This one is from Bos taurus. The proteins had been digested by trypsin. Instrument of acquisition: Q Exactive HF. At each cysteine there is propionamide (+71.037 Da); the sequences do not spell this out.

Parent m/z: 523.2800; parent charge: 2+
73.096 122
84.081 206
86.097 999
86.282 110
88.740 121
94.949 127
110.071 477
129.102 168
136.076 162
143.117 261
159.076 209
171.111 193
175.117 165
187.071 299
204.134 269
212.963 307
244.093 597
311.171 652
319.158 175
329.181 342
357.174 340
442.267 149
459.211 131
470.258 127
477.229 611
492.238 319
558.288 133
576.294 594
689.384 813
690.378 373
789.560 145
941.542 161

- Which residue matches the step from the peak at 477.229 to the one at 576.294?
  Measured gap 99.065 versus residue mass 99.068: a match to valine (V).

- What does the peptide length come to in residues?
  A total of 11 residues.

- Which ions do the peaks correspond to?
  84.08 is K-NH3 immonium | 86.10 is L/I immonium | 129.10 is y1-H2O | 143.12 is int(GI-CO) | 159.08 is a2 | 171.11 is int(GI) | 187.07 is b2 | 204.13 is y2 | 244.09 is b3 | 319.16 is y3 | 329.18 is a4 | 357.17 is b4 | 442.27 is a5 | 459.21 is y5-H2O | 470.26 is b5 | 477.23 is y5 | 558.29 is y6-H2O | 576.29 is y6 | 689.38 is y7

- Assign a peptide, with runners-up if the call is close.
  ADGILVGTDGK (99%)

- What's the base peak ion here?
  Peak at m/z 86.097, assigned L/I immonium: the immonium ion of leucine or isoleucine.

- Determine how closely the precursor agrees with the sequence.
  Error +0.3 ppm vs. calculated m/z 523.2798.

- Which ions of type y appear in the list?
  y2, y3, y5, y6 and y7.

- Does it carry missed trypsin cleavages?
  No site was missed.